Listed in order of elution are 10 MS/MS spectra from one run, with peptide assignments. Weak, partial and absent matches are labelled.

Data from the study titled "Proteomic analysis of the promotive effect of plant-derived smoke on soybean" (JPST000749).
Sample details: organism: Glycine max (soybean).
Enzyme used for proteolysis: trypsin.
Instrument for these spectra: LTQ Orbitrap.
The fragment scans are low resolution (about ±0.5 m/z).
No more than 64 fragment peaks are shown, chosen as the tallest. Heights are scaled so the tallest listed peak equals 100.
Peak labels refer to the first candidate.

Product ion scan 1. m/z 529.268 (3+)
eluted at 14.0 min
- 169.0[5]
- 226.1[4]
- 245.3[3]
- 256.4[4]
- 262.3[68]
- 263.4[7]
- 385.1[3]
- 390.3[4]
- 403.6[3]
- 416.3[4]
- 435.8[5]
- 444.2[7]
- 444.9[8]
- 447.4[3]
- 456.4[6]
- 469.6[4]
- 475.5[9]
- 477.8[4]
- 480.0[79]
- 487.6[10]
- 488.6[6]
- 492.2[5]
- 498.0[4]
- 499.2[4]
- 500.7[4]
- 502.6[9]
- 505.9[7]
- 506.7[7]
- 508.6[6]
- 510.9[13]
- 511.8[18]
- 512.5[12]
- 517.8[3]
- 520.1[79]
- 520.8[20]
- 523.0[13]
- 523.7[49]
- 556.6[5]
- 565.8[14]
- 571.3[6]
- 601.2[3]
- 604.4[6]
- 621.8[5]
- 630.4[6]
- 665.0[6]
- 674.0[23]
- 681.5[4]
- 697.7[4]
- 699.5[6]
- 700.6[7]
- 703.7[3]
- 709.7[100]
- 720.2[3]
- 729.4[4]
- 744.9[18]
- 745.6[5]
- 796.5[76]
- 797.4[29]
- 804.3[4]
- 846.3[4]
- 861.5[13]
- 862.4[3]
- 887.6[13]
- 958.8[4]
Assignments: nothing assigned
Ranked matches: unassigned
Measured neutral mass: 1584.782 Da

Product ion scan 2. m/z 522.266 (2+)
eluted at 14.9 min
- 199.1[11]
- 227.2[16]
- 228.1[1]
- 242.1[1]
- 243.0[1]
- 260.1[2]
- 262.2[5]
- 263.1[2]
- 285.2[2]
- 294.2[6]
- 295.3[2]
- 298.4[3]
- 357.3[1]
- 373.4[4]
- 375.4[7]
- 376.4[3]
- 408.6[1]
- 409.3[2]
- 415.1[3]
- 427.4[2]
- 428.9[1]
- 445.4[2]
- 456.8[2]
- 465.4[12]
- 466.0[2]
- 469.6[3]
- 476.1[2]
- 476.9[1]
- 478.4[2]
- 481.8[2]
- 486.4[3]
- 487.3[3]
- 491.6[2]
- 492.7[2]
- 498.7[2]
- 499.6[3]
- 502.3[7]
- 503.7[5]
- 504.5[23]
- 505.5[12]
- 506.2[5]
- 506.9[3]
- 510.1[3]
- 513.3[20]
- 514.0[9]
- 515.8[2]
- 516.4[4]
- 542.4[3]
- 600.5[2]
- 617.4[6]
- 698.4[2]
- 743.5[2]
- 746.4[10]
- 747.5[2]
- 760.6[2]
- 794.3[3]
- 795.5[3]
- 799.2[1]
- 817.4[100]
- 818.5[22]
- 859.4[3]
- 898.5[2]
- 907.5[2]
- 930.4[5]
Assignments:
y3 +PEK: 373.4
y4 +E: 502.3
y5 +D: 617.4
y6 +E: 746.4
y7 +A: 817.4
y8 +L: 930.4
b2 +IL: 227.2
b3 +A: 298.4
b4 +E: 427.4
b5 +D: 542.4
a2: 199.1
precursor-18^2: 513.3
y6 iso1: 747.5
y7 iso1: 818.5
Ranked matches:
1. ILAEDEPEK (99%)
Monoisotopic mass: 1042.5183 Da; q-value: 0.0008; Measured neutral mass: 1042.517 Da

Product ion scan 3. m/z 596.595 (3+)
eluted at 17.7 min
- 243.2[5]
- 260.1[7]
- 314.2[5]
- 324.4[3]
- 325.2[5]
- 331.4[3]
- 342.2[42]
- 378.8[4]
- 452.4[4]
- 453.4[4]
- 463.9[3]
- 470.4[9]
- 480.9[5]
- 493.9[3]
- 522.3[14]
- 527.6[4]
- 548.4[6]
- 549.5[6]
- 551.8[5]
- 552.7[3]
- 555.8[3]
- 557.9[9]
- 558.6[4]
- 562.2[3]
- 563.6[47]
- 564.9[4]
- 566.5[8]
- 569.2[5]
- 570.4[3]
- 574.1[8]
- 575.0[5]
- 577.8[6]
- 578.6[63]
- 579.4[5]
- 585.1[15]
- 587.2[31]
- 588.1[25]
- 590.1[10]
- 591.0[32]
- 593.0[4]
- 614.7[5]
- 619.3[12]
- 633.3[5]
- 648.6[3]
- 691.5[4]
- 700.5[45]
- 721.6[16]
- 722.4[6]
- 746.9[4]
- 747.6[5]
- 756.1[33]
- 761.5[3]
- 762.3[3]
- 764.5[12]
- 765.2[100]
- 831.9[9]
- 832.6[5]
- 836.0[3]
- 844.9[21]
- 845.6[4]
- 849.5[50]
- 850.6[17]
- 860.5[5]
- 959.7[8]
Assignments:
y4: 562.2
y5 +G: 619.3
y7^2 +FH: 452.4
y8^2 +G: 480.9
y12^2: 700.5
y13^2 +E: 765.2
y14^2 +C(cam): 844.9
y14^3: 563.6
b2 +VC(cam): 260.1
b10^2: 585.1
b5-17: 587.2
y6 or y13-18^2: 756.1
Ranked matches:
1. VC(cam)ESQSHGFHGLC(cam)NR (99%)
Monoisotopic mass: 1786.7628 Da; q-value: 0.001; Measured neutral mass: 1786.763 Da

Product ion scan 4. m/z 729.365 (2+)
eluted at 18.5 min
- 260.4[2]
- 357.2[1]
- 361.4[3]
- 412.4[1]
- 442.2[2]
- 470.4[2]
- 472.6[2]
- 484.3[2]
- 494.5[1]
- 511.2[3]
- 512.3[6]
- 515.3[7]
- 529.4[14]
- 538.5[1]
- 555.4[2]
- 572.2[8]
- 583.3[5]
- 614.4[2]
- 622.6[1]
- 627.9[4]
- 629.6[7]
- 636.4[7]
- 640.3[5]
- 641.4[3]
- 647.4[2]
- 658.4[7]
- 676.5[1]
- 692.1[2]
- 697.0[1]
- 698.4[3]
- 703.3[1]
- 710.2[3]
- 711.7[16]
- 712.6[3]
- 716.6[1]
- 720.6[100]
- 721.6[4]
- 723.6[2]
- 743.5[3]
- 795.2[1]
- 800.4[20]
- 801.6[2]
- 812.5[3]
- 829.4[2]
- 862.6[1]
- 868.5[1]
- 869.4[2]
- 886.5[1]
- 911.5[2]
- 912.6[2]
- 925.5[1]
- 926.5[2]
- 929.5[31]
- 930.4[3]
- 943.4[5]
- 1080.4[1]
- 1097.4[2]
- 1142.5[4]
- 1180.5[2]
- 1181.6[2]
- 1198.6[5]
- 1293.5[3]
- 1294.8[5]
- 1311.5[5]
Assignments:
y3 +TIK: 361.4
y5 +PG: 515.3
y6 +G: 572.2
y8 +NG: 743.5
y9 +G: 800.4
y10 +E: 929.5
y12 +NV: 1142.5
y13^2 +E: 636.4
b5: 529.4
b6 +E: 658.4
b8 +GN: 829.4
b10 +GG: 943.4
b12 +PG: 1097.4
b13 +T: 1198.6
b14 +I: 1311.5
b5-18: 511.2
b5-17: 512.3
b6-18: 640.3
b7-17: 698.4
b8-17: 812.5
b10-17: 926.5
b14-18: 1293.5
precursor-18^2: 720.6
y9 iso1: 801.6
y10 iso1: 930.4
Ranked matches:
1. SVENVEGNGGPGTIK (99%)
Monoisotopic mass: 1456.7158 Da; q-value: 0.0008; Measured neutral mass: 1456.715 Da

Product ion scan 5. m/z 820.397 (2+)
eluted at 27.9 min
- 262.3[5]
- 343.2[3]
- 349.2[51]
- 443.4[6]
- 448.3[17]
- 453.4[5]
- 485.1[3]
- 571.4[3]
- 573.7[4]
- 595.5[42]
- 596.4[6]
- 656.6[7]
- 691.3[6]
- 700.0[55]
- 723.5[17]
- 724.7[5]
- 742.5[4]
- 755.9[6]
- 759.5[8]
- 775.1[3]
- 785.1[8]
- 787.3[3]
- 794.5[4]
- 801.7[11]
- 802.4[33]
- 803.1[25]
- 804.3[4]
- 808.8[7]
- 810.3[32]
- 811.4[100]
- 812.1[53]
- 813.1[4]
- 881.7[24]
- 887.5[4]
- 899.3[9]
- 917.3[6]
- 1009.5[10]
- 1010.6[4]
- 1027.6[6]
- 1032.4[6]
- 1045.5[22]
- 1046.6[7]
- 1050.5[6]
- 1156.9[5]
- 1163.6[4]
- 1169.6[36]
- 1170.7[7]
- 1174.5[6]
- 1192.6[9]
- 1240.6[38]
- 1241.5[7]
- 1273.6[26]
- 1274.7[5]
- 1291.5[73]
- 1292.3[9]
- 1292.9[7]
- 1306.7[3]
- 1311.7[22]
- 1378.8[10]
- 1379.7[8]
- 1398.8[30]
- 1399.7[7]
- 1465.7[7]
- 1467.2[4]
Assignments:
y2 +SR: 262.3
y3 +S: 349.2
y4 +V: 448.3
y5 +F: 595.5
y6 +Q: 723.5
y7 +S: 810.3
y8 +A: 881.7
y9 +Q: 1009.5
y10 +C(cam): 1169.6
y11 +A: 1240.6
y12 +A: 1311.7
y12^2: 656.6
y13 +S: 1398.8
y13^2: 700.0
b7: 759.5
b9 +AS: 917.3
b10 +Q: 1045.5
b11 +F: 1192.6
b12 +V: 1291.5
b13 +S: 1378.8
b14 +S: 1465.7
b5-18: 453.4
b7-17: 742.5
b9-18: 899.3
b10-18: 1027.6
b11-18: 1174.5
b12-18: 1273.6
a5: 443.4
precursor-18^2: 811.4
y5 iso1: 596.4
y6 iso1: 724.7
y9 iso1: 1010.6
b10 iso1: 1046.6
y10 iso1: 1170.7
y11 iso1: 1241.5
b13 iso1: 1379.7
y13 iso1: 1399.7
Ranked matches:
1. LQSAAC(cam)QASQFVSSR (99%)
Monoisotopic mass: 1638.7784 Da; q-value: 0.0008; Measured neutral mass: 1638.779 Da

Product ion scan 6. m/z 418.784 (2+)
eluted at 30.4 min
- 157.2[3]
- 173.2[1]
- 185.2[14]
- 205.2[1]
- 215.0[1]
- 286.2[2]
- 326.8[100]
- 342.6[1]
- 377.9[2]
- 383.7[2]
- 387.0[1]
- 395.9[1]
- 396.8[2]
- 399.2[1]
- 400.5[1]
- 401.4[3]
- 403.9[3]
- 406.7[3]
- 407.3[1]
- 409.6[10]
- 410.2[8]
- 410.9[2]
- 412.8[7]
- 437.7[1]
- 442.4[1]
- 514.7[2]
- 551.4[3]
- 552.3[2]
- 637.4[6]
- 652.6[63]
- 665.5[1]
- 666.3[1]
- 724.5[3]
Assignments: nothing assigned
Ranked matches: no confident match
Measured neutral mass: 835.553 Da

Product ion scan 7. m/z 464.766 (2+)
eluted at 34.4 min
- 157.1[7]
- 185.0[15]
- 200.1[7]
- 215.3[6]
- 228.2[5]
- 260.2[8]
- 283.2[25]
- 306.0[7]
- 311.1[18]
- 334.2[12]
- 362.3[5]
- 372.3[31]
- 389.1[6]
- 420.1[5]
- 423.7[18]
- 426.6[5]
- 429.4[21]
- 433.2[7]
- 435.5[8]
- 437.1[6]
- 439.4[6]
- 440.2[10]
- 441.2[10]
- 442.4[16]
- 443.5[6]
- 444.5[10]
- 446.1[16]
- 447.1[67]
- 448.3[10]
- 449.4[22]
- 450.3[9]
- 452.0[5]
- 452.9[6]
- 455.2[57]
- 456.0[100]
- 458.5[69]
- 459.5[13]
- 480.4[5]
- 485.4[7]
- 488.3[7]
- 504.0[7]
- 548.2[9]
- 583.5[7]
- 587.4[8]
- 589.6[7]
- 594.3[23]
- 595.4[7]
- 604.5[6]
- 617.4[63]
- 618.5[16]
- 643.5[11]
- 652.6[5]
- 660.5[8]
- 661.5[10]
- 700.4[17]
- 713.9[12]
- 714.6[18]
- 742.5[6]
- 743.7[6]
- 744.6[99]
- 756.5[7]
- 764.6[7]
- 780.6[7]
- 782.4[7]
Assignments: nothing assigned
Ranked matches: unidentified
Measured neutral mass: 927.517 Da

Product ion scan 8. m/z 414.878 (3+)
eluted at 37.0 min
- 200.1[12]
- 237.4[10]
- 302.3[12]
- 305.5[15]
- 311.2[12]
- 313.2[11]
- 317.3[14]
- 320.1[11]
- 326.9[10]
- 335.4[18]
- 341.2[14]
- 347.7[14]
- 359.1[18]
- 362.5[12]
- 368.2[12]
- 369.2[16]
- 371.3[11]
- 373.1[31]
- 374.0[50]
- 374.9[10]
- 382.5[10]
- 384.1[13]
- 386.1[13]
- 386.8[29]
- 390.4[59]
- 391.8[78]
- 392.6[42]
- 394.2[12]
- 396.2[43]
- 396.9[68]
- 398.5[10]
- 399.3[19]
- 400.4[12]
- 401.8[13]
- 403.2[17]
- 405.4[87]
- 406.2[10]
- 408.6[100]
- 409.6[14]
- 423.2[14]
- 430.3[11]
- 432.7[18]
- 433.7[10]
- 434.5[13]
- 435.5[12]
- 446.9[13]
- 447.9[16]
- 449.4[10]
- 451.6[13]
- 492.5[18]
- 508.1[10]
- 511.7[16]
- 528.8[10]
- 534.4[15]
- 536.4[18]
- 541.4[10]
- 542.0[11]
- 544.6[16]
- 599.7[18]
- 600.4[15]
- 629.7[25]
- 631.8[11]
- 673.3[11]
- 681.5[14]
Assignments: nothing assigned
Ranked matches: no reliable match
Measured neutral mass: 1241.612 Da

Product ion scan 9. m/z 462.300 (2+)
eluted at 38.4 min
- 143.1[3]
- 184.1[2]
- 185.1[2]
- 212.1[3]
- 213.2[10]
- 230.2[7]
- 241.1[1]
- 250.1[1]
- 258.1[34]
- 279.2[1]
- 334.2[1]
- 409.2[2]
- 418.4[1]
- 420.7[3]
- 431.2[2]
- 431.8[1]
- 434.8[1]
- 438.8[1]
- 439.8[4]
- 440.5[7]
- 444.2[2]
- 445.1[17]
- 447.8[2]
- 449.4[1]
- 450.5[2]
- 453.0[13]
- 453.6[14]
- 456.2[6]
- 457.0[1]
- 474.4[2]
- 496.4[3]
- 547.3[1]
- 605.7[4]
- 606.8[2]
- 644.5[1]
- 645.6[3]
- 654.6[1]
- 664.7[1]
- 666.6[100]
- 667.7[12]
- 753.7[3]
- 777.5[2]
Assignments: nothing assigned
Ranked matches: no confident match
Measured neutral mass: 922.585 Da

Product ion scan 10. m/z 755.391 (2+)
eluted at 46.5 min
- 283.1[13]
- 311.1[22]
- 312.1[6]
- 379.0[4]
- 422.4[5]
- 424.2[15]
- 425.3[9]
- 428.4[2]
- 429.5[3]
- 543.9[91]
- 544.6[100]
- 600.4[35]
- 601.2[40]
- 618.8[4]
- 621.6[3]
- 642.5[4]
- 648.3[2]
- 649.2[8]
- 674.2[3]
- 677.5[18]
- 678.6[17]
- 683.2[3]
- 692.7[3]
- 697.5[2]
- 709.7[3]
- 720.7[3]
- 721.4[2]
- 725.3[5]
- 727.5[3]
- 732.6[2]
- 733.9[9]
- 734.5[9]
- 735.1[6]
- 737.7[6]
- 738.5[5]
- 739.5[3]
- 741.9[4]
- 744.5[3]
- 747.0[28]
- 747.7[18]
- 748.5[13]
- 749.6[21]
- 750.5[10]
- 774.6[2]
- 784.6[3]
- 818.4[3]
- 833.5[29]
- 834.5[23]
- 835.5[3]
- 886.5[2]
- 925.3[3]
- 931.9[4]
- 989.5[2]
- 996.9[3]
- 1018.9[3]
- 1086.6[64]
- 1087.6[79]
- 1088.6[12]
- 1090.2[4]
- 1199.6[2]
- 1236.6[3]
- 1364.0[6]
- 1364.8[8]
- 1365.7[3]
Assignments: nothing assigned
Ranked matches: unassigned
Measured neutral mass: 1508.767 Da